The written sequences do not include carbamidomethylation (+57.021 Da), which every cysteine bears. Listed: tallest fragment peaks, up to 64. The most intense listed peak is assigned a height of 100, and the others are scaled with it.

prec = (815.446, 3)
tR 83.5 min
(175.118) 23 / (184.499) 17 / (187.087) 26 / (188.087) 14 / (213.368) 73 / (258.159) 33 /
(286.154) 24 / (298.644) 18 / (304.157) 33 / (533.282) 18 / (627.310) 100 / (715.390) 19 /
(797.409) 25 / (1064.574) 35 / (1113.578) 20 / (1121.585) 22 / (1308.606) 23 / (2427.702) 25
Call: KMGLVDQLVEPLGPGLK(ac)PPEER [90%]
Modified residues: acetylation on K17; Theoretical neutral mass: 2443.3145 Da; Explained intensity: 51%; Neutral mass: 2443.316 Da
Assigned peaks:
(175.118) 23 "y1" / (184.499) 17 "?" / (187.087) 26 "?" / (188.087) 14 "?" / (213.368) 73 "?" / (258.159) 33 "?" /
(286.154) 24 "y2-H2O" / (298.644) 18 "?" / (304.157) 33 "y2" / (533.282) 18 "?" / (627.310) 100 "y5" / (715.390) 19 "?" /
(797.409) 25 "y6" / (1064.574) 35 "y9" / (1113.578) 20 "b10" / (1121.585) 22 "y10" / (1308.606) 23 "?" / (2427.702) 25 "?"

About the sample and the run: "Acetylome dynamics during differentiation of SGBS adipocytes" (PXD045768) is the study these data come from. The biological material was derived from Homo sapiens. Conditions of this sample: strain: SGBS; material: differentiating adipocytes (cells); treatment: adipogenic differentiation; extract: acetyl-lysine immunoaffinity enriched peptides. Digestion protease: trypsin. Source instrument: Q Exactive HF.